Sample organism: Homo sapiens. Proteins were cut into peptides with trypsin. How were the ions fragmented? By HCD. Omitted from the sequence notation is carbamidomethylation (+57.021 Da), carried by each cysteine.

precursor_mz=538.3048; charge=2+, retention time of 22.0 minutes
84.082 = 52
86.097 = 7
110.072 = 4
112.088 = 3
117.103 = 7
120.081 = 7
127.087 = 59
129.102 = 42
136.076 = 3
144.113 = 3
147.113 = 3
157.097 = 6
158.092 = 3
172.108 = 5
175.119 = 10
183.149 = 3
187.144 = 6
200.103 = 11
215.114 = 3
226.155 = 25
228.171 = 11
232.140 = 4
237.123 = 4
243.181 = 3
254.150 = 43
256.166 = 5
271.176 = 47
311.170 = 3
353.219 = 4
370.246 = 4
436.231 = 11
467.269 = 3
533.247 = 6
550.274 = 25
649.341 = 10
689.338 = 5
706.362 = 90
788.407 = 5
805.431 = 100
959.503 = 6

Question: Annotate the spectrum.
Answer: 175.119 is y1; 232.140 is y2; 436.231 is y4; 550.274 is y5; 649.341 is y6; 706.362 is y7; 805.431 is y8; 467.269 is y9(2+); 271.176 is b2; 370.246 is b3; 158.092 is y1-17; 215.114 is y2-17; 533.247 is y5-17; 689.338 is y7-17; 788.407 is y8-17; 254.150 is b2-17; 353.219 is b3-17; 243.181 is a2; 129.102 is internal VG-28; 157.097 is internal VG; 228.171 is internal KV; 256.166 is internal VGV; 84.082 is immonium K-17; 112.088 is immonium R-17; 120.081 is immonium F

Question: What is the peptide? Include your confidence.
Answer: (carb)-VKVGVNGFGR, almost certain

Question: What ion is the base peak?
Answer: The peak at m/z 805.431 is assigned to y8, which represents the last 8 residues (VGVNGFGR), charge 1+.